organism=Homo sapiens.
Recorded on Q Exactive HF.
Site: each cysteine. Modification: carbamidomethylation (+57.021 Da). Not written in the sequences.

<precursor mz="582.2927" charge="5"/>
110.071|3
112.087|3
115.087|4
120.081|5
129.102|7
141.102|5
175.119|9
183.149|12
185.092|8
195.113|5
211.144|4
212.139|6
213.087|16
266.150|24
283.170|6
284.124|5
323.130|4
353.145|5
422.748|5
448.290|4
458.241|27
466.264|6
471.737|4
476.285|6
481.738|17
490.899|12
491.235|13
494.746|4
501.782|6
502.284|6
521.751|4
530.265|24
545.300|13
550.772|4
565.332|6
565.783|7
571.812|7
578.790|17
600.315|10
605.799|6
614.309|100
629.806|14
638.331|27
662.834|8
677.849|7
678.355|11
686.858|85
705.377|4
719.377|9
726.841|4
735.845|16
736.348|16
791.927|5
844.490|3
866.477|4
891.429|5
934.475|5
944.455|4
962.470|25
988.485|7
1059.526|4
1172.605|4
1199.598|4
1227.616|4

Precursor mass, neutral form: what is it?
2906.427 Da, found by subtracting 1.00728 from the m/z and multiplying the difference by 5.

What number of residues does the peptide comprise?
It contains 26 residues.

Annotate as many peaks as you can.
110.071: Imm-H; 112.087: Imm-R-NH3; 120.081: Imm-F; 175.119: y(1); 183.149: internal PL-CO; 185.092: internal SP; 195.113: internal PP; 211.144: internal PL; 213.087: internal PD; 266.150: internal APP; 283.170: y(4)^2+; 284.124: internal PDA; 422.748: y(7)-H3PO4^2+; 466.264: y(8)-H3PO4^2+; 471.737: y(7)^2+; 476.285: internal PPAPL; 481.738: b(8)^2+; 490.899: y(13)^3+; 491.235: y(13)^3+ 13C; 501.782: y(9)-H3PO4^2+; 502.284: y(9)-H3PO4^2+ 13C; 521.751: b(9)-NH3^2+; 530.265: b(9)^2+; 545.300: y(10)-H3PO4^2+; 550.772: y(9)^2+; 565.332: y(4); 578.790: b(10)^2+; 605.799: b(11)-NH3^2+; 614.309: b(11)^2+; 629.806: y(11)^2+; 638.331: y(12)-H3PO4^2+; 662.834: b(12)^2+; 686.858: y(13)-H3PO4^2+; 719.377: b(13)^2+; 726.841: y(13)-H2O^2+; 735.845: y(13)^2+; 736.348: y(13)^2+ 13C; 791.927: y(15)-H3PO4^2+; 844.490: y(7)-H3PO4; 891.429: b(7); 934.475: a(8); 944.455: b(8)-H2O; 962.470: b(8); 1059.526: b(9); 1227.616: b(11)

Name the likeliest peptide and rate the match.
KRDFTNEAPPAPLPDASASPLS(ph)PHRR 0.90; KRDFTNEAPPAPLPDASAS(ph)PLSPHRR 0.05
The fragments leave the site open.

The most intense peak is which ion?
That's b(11)^2+ at m/z 614.309, in other words the first 11 residues (KRDFTNEAPPA), charge 2+.

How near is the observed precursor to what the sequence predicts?
The theoretical m/z is 582.2910, which gives an error of +2.8 ppm.

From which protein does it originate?
Myosin phosphatase Rho-interacting protein (MPRIP, Q6WCQ1), residues 344 to 369.